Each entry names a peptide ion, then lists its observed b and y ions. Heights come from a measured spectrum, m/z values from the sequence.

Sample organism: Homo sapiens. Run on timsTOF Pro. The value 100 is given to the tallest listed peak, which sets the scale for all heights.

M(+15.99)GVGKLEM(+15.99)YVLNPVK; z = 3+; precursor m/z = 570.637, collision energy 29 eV
```
- 205.0641 (48) b2
- 304.1326 (48) b3
- 343.2340 (80) y3
- 361.1540 (43) b4
- 366.1915 (71) b7²⁺
- 457.2769 (68) y4
- 489.2490 (21) b5
- 490.2677 (38) y8²⁺
- 521.2408 (97) b9²⁺
- 570.3610 (100) y5
- 570.7750 (54) b10²⁺
- 602.3331 (45) b6
- 627.3171 (50) b11²⁺
- 669.4294 (50) y6
- 675.3785 (44) y11²⁺
- 684.3385 (19) b12²⁺
- 703.8892 (77) y12²⁺
- 731.3756 (49) b7
- 753.4235 (52) y13²⁺
- 781.9342 (55) y14²⁺
- 832.4927 (68) y7
- 878.4110 (22) b8
- 979.5281 (9) y8
- 1108.5707 (26) y9
```

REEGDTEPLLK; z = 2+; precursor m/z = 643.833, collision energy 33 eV
```
- 260.1969 (37) y2
- 286.1510 (20) b2
- 470.3337 (67) y4
- 587.2420 (20) b5
- 599.3763 (40) y5
- 688.2897 (36) b6
- 700.4240 (30) y6
- 817.3323 (100) b7
- 1027.4691 (60) b9
- 1140.5531 (47) b10
```

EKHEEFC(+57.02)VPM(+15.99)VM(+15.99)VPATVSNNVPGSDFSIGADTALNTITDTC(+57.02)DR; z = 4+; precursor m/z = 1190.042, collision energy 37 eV
```
- 450.1765 (40) y3
- 480.6976 (66) b7²⁺
- 548.2404 (46) y9²⁺
- 551.2242 (46) y4
- 604.7824 (60) y10²⁺
- 640.3010 (45) y11²⁺
- 652.2759 (59) b10²⁺
- 666.2512 (77) y5
- 748.3383 (46) y13²⁺
- 767.2988 (100) y6
- 775.3278 (89) b12²⁺
- 783.8569 (53) y14²⁺
- 812.3676 (52) y15²⁺
- 824.8621 (59) b13²⁺
- 880.3829 (41) y7
- 912.4257 (84) y17²⁺
- 959.4308 (60) b16²⁺
- 981.4306 (41) y8
- 1008.9650 (34) b17²⁺
- 1059.4564 (29) b8
- 1095.4735 (32) y9
- 1164.0265 (8) y22²⁺
- 1166.5239 (33) b20²⁺
- 1208.5576 (9) y10
- 1216.0582 (54) b21²⁺
- 1264.5846 (20) b22²⁺
- 1279.5947 (29) y11
- 1293.0953 (35) b23²⁺
- 1394.1248 (18) b25²⁺
- 1420.6538 (48) y27²⁺
- 1495.6693 (43) y13
- 1511.1750 (42) b27²⁺
- 1567.7170 (9) b28²⁺
- 1596.2278 (9) b29²⁺
- 1631.7463 (46) b30²⁺
```

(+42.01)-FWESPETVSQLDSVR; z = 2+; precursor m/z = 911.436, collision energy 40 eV
```
- 376.1656 (79) b2
- 476.2463 (66) y4
- 505.2082 (59) b3
- 589.3304 (24) y5
- 592.2402 (100) b4
- 717.3890 (12) y6
- 804.4210 (91) y7
- 903.4894 (24) y8
- 1004.5371 (31) y9
- 1018.4517 (78) b8
- 1133.5797 (81) y10
- 1230.6324 (48) y11
- 1317.6644 (45) y12
- 1446.7070 (10) y13
```

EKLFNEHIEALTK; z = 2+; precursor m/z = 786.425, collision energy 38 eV
```
- 248.1605 (51) y2
- 258.1448 (100) b2
- 371.2289 (57) b3
- 432.2816 (67) y4
- 674.4083 (90) y6
- 811.4672 (84) y7
- 898.4418 (76) b7
- 1011.5258 (41) b8
- 1054.5527 (65) y9
- 1201.6212 (33) y10
- 1211.6055 (29) b10
- 1324.6896 (80) b11
```

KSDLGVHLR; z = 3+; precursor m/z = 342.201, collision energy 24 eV
```
- 213.1346 (34) y3²⁺
- 288.2030 (75) y2
- 291.1795 (19) y5²⁺
- 331.1612 (19) b3
- 347.7216 (30) y6²⁺
- 369.2007 (21) b7²⁺
- 425.2619 (45) y3
- 501.2667 (13) b5
- 524.3303 (30) y4
- 581.3518 (100) y5
- 600.3351 (14) b6
- 694.4359 (18) y6
- 809.4628 (24) y7
```

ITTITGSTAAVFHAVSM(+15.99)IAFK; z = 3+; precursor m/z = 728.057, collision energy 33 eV
```
- 215.1390 (65) b2
- 316.1867 (100) b3
- 365.2183 (37) y3
- 429.2708 (82) b4
- 478.3024 (8) y4
- 510.2708 (61) y9²⁺
- 530.3184 (8) b5
- 583.8050 (60) y10²⁺
- 625.3378 (42) y5
- 633.3392 (25) y11²⁺
- 668.8577 (47) y12²⁺
- 704.3763 (47) y13²⁺
- 712.3698 (55) y6
- 754.9001 (40) y14²⁺
- 798.4161 (37) y15²⁺
- 811.4382 (34) y7
- 826.9269 (37) y16²⁺
- 877.4507 (91) y17²⁺
- 882.4753 (19) y8
- 933.9927 (35) y18²⁺
- 984.5166 (49) y19²⁺
- 1019.5342 (8) y9
- 1035.0404 (36) y20²⁺
- 1166.6027 (40) y10
- 1265.6711 (70) y11
```

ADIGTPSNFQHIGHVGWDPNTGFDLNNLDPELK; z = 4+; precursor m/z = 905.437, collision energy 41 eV
```
- 260.1969 (7) y2
- 357.1768 (16) b4
- 389.2395 (20) y3
- 458.2245 (22) b5
- 486.2922 (100) y4
- 528.2902 (16) y9²⁺
- 555.2773 (7) b6
- 601.3192 (58) y5
- 641.3148 (18) b12²⁺
- 642.3093 (15) b7
- 659.3379 (20) y11²⁺
- 714.4033 (22) y6
- 738.3549 (24) b14²⁺
- 738.3724 (25) y13²⁺
- 756.3522 (29) b8
- 828.4462 (22) y7
- 843.9203 (18) y15²⁺
- 901.4338 (15) y16²⁺
- 903.4207 (7) b9
- 909.4395 (11) b17²⁺
- 942.4891 (44) y8
- 966.9530 (20) b18²⁺
- 1015.4794 (24) b19²⁺
- 1031.4792 (16) b10
- 1055.5731 (20) y9
- 1072.5009 (20) b20²⁺
- 1072.5184 (3) y19²⁺
- 1123.0247 (15) b21²⁺
- 1151.5354 (18) b22²⁺
- 1168.5382 (12) b11
- 1169.5586 (12) y21²⁺
- 1170.6001 (20) y10
- 1225.0696 (16) b23²⁺
- 1282.5831 (19) b24²⁺
- 1317.6685 (17) y11
- 1338.6437 (15) b13
- 1339.1251 (15) b25²⁺
- 1358.6593 (4) y24²⁺
- 1374.6899 (17) y12
- 1396.1466 (15) b26²⁺
- 1453.1681 (16) b27²⁺
- 1475.7377 (14) y13
```

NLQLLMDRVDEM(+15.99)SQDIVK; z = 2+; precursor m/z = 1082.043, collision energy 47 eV
```
- 356.1928 (39) b3
- 359.2653 (100) y3
- 469.2769 (65) b4
- 474.2922 (59) y4
- 713.4014 (38) b6
- 836.4182 (41) y7
- 965.4608 (14) y8
- 1080.4878 (35) y9
- 1083.5979 (54) b9
- 1327.6675 (73) b11
```

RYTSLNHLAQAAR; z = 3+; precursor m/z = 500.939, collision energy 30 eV
```
- 315.1901 (12) y6²⁺
- 317.1932 (2) y3
- 320.1717 (9) b2
- 368.1928 (8) b6²⁺
- 383.7196 (11) y7²⁺
- 421.2194 (11) b3
- 436.7223 (29) b7²⁺
- 445.2518 (16) y4
- 493.2643 (9) b8²⁺
- 497.2831 (11) y9²⁺
- 508.2514 (10) b4
- 516.2889 (100) y5
- 528.7829 (16) b9²⁺
- 591.3229 (7) y11²⁺
- 621.3355 (24) b5
- 628.3307 (11) b11²⁺
- 629.3729 (53) y6
- 672.8546 (13) y12²⁺
- 735.3784 (81) b6
- 766.4318 (4) y7
- 872.4373 (11) b7
- 880.4748 (10) y8
- 993.5588 (7) y9
```

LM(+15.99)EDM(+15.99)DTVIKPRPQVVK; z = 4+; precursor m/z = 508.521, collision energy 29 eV
```
- 261.1267 (35) b2
- 345.2496 (72) y3
- 390.1693 (13) b3
- 412.2611 (30) y7²⁺
- 476.3085 (55) y8²⁺
- 505.1963 (45) b4
- 532.8506 (100) y9²⁺
- 570.3610 (22) y5
- 582.3848 (27) y10²⁺
- 604.7805 (38) b10²⁺
- 632.9086 (32) y11²⁺
- 652.2317 (39) b5
- 690.4221 (33) y12²⁺
- 726.4621 (5) y6
- 763.9398 (25) y13²⁺
- 767.2586 (11) b6
- 821.4532 (45) y14²⁺
- 823.5148 (27) y7
- 951.6098 (31) y8
- 967.3747 (5) b8
- 1064.6938 (32) y9
- 1163.7623 (27) y10
- 1379.8369 (6) y12
```